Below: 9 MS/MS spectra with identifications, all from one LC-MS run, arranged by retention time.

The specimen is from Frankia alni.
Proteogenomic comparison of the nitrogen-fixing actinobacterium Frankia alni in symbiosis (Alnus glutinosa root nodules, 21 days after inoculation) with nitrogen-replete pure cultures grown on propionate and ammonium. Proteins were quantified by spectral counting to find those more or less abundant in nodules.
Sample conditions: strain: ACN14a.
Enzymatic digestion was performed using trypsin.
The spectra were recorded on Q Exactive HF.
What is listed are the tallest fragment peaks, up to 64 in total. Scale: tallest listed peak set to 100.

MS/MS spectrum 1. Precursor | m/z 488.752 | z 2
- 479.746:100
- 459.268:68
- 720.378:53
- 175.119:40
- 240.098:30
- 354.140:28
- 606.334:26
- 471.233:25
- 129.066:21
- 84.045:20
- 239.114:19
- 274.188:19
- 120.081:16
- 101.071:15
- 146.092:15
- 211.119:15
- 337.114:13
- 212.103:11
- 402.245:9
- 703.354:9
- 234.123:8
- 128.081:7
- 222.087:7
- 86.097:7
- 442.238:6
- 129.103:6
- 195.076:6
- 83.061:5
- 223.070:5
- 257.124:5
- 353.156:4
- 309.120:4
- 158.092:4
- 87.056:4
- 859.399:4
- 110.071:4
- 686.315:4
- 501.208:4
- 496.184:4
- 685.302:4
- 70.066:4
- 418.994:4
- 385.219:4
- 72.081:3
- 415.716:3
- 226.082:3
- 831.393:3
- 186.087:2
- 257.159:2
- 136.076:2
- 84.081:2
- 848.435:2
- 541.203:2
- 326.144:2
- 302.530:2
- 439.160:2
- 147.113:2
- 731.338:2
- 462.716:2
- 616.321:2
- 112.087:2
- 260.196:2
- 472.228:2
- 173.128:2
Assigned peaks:
m/z 175.119: y1+ +R
m/z 274.188: y2+ +V
m/z 402.245: y3+ +Q
m/z 459.268: y4+ +G
m/z 606.334: y5+ +F
m/z 720.378: y6+ +N
m/z 848.435: y7+ +Q
m/z 257.124: b2+ +QQ
m/z 158.092: y1-NH3+
m/z 257.159: y2-NH3+
m/z 385.219: y3-NH3+
m/z 442.238: y4-NH3+
m/z 703.354: y6-NH3+
m/z 239.114: b2-H2O+
m/z 240.098: b2-NH3+
m/z 353.156: b3-H2O+
m/z 354.140: b3-NH3+
m/z 501.208: b4-NH3+
m/z 685.302: b6-H2O+
m/z 101.071: a1+
m/z 479.746: parent-H2O++
m/z 186.087: GQ internal
m/z 72.081: immonium V
m/z 84.045: immonium Q-NH3
m/z 87.056: immonium N
m/z 112.087: immonium R-NH3
m/z 120.081: immonium F
Rank 1: QQNFGQVR - secure

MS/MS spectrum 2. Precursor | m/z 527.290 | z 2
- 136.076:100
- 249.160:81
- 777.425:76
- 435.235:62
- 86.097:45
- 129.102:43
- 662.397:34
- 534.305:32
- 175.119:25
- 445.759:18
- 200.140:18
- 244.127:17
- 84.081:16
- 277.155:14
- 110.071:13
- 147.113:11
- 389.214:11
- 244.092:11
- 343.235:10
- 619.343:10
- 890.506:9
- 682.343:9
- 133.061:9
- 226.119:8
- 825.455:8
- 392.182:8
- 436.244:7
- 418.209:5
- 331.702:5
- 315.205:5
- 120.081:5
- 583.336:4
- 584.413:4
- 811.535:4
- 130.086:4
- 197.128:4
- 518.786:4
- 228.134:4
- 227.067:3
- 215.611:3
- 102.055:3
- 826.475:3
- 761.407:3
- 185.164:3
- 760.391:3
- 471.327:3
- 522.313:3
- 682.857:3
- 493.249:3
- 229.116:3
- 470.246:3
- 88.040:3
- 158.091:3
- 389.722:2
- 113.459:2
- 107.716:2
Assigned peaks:
m/z 175.119: y1+ +R
m/z 435.235: y3+ +PY
m/z 534.305: y4+ +V
m/z 662.397: y5+ +K
m/z 331.702: y5++
m/z 777.425: y6+ +D
m/z 389.214: y6++
m/z 890.506: y7+ +L
m/z 445.759: y7++
m/z 277.155: b2+ +YL
m/z 392.182: b3+ +D
m/z 619.343: b5+ +KV
m/z 158.091: y1-NH3+
m/z 418.209: y3-NH3+
m/z 760.391: y6-NH3+
m/z 249.160: a2+
m/z 197.128: VP internal
m/z 229.116: LD internal
m/z 244.127: DK internal
m/z 84.081: immonium K-NH3
m/z 86.097: immonium L/I
m/z 88.040: immonium D
m/z 136.076: immonium Y
Rank 1: YLDKVPYR - secure
Likely also present: DQNLLKPVK (2+), giving y1+ 147.113, b2+ 244.092, y3+ 343.235, y4+ 471.327, y5+ 584.413, y7+ 811.535

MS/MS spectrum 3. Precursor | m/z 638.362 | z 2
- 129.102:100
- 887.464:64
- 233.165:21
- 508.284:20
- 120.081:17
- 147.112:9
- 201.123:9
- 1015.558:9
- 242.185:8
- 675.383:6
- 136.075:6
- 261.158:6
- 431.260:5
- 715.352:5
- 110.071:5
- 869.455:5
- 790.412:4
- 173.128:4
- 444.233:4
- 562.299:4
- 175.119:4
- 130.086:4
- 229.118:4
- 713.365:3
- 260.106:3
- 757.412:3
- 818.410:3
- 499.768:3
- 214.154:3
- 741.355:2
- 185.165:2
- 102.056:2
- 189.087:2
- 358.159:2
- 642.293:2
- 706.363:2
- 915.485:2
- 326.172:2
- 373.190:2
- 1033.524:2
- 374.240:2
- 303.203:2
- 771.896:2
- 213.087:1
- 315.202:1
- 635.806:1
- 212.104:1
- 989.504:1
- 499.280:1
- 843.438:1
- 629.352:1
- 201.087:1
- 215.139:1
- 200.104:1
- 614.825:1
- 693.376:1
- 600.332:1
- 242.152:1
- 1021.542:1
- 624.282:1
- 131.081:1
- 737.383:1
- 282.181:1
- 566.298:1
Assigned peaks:
m/z 147.112: y1+ +K
m/z 303.203: y3+ +GV
m/z 374.240: y4+ +A
m/z 431.260: y5+ +G
m/z 562.299: y6+ +M
m/z 675.383: y7+ +L
m/z 790.412: y8+ +D
m/z 887.464: y9+ +P
m/z 444.233: y9++
m/z 1015.558: y10+ +K
m/z 508.284: y10++
m/z 261.158: b2+ +FL
m/z 129.102: y1-H2O+
m/z 130.086: y1-NH3+
m/z 869.455: y9-H2O+
m/z 499.280: y10-H2O++
m/z 499.768: y10-NH3++
m/z 233.165: a2+
m/z 629.352: parent-H2O++
m/z 201.123: DL-CO internal
m/z 213.087: PD internal
m/z 229.118: DL internal
m/z 242.185: LK internal
m/z 260.106: MGA internal
m/z 326.172: PDL internal
m/z 373.190: LMGA internal
m/z 120.081: immonium F
Rank 1: FLKPDLMGAGVK - secure

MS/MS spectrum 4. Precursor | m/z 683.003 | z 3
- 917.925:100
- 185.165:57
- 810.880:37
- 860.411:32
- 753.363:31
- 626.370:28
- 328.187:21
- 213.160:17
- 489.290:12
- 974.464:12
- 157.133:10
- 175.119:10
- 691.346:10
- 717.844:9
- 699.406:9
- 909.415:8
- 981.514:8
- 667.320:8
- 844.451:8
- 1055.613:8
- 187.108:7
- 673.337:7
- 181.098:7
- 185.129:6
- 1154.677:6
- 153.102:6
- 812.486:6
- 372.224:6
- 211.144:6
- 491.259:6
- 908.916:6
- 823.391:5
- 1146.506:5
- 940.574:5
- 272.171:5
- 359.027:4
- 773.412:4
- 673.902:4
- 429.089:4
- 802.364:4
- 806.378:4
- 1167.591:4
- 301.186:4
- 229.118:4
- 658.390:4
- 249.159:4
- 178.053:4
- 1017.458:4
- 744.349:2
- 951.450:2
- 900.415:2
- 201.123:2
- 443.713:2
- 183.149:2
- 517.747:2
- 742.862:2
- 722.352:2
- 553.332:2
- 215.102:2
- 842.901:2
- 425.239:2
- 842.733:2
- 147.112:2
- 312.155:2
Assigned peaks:
m/z 175.119: y1+ +R
m/z 489.290: y4+ +GTR
m/z 691.346: y6+ +SD
m/z 806.378: y7+ +D
m/z 517.747: y9++ +VE
m/z 667.320: y12++ +GIE
m/z 717.844: y13++ +T
m/z 753.363: y14++ +A
m/z 810.880: y15++ +D
m/z 860.411: y16++ +V
m/z 917.925: y17++ +D
m/z 974.464: y18++ +I
m/z 213.160: b2+ +VI
m/z 328.187: b3+ +D
m/z 673.337: y6-H2O+
m/z 1017.458: y9-NH3+
m/z 1146.506: y10-NH3+
m/z 802.364: y15-NH3++
m/z 908.916: y17-H2O++
m/z 909.415: y17-NH3++
m/z 185.165: a2+
m/z 187.108: DV-CO internal
m/z 201.123: ID-CO internal
m/z 215.102: DV internal
m/z 229.118: ID internal
Rank 1: VIDVDATGIEVEDSDGTRR - secure
Likely also present: IPVDKIGEVIGPK (2+), giving y1+ 147.112, b2+ 211.144, y3+ 301.186, b4+ 425.239, b5+ 553.332, y7+ 699.406, y8+ 812.486, y10+ 1055.613, y11+ 1154.677

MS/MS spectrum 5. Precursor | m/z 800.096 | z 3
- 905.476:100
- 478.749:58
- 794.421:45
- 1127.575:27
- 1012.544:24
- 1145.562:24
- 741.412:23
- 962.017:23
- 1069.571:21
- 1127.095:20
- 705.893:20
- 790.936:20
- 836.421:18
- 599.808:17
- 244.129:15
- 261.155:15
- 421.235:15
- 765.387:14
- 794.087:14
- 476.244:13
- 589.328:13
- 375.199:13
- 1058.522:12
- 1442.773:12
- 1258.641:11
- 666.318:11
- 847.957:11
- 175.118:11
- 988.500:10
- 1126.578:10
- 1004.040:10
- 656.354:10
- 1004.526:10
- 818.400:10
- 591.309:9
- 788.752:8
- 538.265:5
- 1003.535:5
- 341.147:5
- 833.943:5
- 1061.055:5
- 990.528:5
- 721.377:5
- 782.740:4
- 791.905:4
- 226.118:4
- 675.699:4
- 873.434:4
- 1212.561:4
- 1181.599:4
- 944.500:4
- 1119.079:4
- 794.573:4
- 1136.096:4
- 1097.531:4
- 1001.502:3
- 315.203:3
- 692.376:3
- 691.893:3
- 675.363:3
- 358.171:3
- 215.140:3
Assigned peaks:
m/z 261.155: y2+ +NK
m/z 375.199: y3+ +N
m/z 476.244: y4+ +T
m/z 589.328: y5+ +L
m/z 818.400: y7+ +ND
m/z 988.500: y9+ +AV
m/z 1442.773: y13+
m/z 421.235: b8++
m/z 478.749: b9++ +D
m/z 1069.571: b10+ +L
m/z 599.808: b11++ +E
m/z 656.354: b12++ +I
m/z 705.893: b13++ +V
m/z 741.412: b14++ +A
m/z 790.936: b15++ +V
m/z 847.957: b16++ +N
m/z 905.476: b17++ +D
m/z 962.017: b18++ +L
m/z 1012.544: b19++ +T
m/z 1126.578: b21++ +NN
m/z 244.129: y2-NH3+
m/z 358.171: y3-NH3+
m/z 1181.599: b11-NH3+
m/z 591.309: b11-NH3++
m/z 1003.535: b19-H2O++
m/z 1004.040: b19-NH3++
m/z 1061.055: b20-NH3++
m/z 794.087: parent-H2O+++
m/z 794.421: parent-NH3+++
m/z 215.140: LT internal
Rank 1: ALAASRRDDLEIVAVNDLTNNK - secure

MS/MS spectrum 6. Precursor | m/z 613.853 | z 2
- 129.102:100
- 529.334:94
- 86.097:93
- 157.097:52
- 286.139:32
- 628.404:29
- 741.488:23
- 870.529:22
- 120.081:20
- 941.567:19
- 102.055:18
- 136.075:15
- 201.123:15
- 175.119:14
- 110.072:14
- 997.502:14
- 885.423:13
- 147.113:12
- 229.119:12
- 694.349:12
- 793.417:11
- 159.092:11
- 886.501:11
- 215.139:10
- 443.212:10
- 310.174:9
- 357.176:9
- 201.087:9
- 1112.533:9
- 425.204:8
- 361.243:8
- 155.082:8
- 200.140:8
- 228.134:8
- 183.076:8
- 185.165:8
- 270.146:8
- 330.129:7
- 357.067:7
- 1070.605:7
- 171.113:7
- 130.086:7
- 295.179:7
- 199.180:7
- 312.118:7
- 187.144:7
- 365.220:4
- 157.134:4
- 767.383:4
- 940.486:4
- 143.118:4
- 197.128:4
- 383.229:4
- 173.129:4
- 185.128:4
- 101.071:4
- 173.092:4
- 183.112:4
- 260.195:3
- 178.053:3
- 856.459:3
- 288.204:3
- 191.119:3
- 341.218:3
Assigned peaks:
m/z 147.113: y1+ +K
m/z 260.195: y2+ +L
m/z 361.243: y3+ +T
m/z 529.334: y5+ +PA
m/z 628.404: y6+ +V
m/z 741.488: y7+ +L
m/z 870.529: y8+ +E
m/z 941.567: y9+ +A
m/z 1070.605: y10+ +E
m/z 157.097: b2+ +GV
m/z 286.139: b3+ +E
m/z 357.176: b4+ +A
m/z 130.086: y1-NH3+
m/z 129.102: a2+
m/z 155.082: AT-H2O internal
m/z 173.092: AT internal
m/z 183.076: EA-H2O internal
m/z 187.144: TL-CO internal
m/z 197.128: VP internal
m/z 201.087: EA internal
m/z 201.123: VE-CO internal
m/z 215.139: TL internal
m/z 229.119: VE internal
m/z 270.146: PAT internal
m/z 312.118: EAE-H2O internal
m/z 330.129: EAE internal
m/z 383.229: PATL internal
m/z 443.212: EAEL internal
m/z 86.097: immonium L/I
m/z 102.055: immonium E
Rank 1: GVEAELVPATLK - secure

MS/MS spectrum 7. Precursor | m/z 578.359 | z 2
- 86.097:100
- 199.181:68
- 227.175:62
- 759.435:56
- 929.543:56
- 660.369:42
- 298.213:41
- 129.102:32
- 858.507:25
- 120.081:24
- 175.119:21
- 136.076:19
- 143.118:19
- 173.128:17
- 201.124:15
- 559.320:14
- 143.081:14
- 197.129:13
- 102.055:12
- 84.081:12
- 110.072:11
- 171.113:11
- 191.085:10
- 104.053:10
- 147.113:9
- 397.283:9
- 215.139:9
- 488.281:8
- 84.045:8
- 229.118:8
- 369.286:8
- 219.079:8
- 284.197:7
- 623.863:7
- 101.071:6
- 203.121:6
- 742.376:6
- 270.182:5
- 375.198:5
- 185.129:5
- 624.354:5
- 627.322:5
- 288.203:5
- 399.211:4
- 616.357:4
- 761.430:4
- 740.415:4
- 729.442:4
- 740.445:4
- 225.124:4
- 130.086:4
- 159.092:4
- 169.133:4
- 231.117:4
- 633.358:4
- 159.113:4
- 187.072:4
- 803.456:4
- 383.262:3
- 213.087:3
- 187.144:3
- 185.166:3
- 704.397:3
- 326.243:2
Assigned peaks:
m/z 175.119: y1+ +R
m/z 375.198: y3+ +AE
m/z 488.281: y4+ +L
m/z 559.320: y5+ +A
m/z 660.369: y6+ +T
m/z 759.435: y7+ +V
m/z 858.507: y8+ +V
m/z 929.543: y9+ +A
m/z 227.175: b2+ +LL
m/z 298.213: b3+ +A
m/z 397.283: b4+ +V
m/z 199.181: a2+
m/z 369.286: a4+
m/z 143.118: AV-CO internal
m/z 171.113: AV internal
m/z 173.128: VT-CO internal
m/z 185.129: LA internal
m/z 201.124: VT internal
m/z 270.182: AVV internal
m/z 284.197: LAV internal
m/z 84.045: immonium E-H2O
m/z 86.097: immonium L/I
m/z 102.055: immonium E
Rank 1: LLAVVTALAER - secure

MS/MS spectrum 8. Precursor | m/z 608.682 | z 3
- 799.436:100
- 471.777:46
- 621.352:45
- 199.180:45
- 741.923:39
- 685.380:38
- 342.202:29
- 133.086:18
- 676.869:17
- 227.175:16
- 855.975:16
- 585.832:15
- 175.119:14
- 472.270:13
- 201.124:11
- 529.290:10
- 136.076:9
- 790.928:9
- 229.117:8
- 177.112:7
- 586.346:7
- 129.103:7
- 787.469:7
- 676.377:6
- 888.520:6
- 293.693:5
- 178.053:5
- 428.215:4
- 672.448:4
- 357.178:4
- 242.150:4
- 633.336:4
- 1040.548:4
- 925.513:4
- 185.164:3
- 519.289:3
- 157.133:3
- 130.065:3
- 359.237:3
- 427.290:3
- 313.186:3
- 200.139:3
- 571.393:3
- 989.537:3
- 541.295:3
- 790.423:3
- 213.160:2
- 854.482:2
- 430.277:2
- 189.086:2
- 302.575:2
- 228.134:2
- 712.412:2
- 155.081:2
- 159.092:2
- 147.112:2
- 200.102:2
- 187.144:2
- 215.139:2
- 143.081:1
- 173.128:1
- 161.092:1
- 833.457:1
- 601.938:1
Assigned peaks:
m/z 175.119: y1+ +R
m/z 430.277: y4+ +LAA
m/z 293.693: y5++ +R
m/z 471.777: y9++
m/z 529.290: y10++ +D
m/z 585.832: y11++ +L
m/z 621.352: y12++ +A
m/z 685.380: y13++ +Q
m/z 741.923: y14++ +L
m/z 799.436: y15++ +D
m/z 855.975: y16++ +L
m/z 227.175: b2+ +LL
m/z 342.202: b3+ +D
m/z 854.482: y8-NH3+
m/z 925.513: y9-NH3+
m/z 1040.548: y10-NH3+
m/z 676.377: y13-H2O++
m/z 676.869: y13-NH3++
m/z 790.928: y15-NH3++
m/z 199.180: a2+
m/z 143.081: AA internal
m/z 200.102: QA internal
m/z 201.124: LD-CO internal
m/z 229.117: LD internal
m/z 242.150: LQ internal
m/z 313.186: LQA internal
m/z 357.178: DLQ internal
m/z 428.215: DLQA internal
Rank 1: LLDLQALDAGLDRLAAR - secure

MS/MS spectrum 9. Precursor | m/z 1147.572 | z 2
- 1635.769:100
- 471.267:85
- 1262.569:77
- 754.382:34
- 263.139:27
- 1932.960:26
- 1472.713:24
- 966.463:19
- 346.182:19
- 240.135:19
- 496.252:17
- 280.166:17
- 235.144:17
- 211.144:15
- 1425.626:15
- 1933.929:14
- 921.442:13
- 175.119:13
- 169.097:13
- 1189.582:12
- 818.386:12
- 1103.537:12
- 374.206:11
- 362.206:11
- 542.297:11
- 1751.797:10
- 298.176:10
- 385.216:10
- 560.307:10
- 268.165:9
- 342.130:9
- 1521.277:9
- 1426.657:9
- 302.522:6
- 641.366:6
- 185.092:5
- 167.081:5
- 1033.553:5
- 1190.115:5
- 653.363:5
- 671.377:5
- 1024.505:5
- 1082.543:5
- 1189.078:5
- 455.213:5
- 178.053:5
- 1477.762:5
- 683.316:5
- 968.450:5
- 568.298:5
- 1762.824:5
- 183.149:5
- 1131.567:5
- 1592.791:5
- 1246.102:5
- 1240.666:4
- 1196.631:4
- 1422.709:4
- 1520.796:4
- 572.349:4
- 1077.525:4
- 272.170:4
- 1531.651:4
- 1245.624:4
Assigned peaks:
m/z 175.119: y1+ +R
m/z 346.182: y3+ +GN
m/z 921.442: y8+
m/z 1262.569: y11+ +PED
m/z 1425.626: y12+ +Y
m/z 1635.769: y14+ +PL
m/z 818.386: y14++
m/z 263.139: b2+ +YV
m/z 362.206: b3+ +V
m/z 641.366: b6-H2O+
m/z 1240.666: b11-H2O+
m/z 235.144: a2+
m/z 280.166: PSL-H2O internal
m/z 298.176: PSL internal
m/z 342.130: PED internal
m/z 374.206: PLY internal
m/z 455.213: PEDL internal
m/z 671.377: PSLPLY internal
Rank 1: YVVPSLPLYPEDLAEFDGNR - probable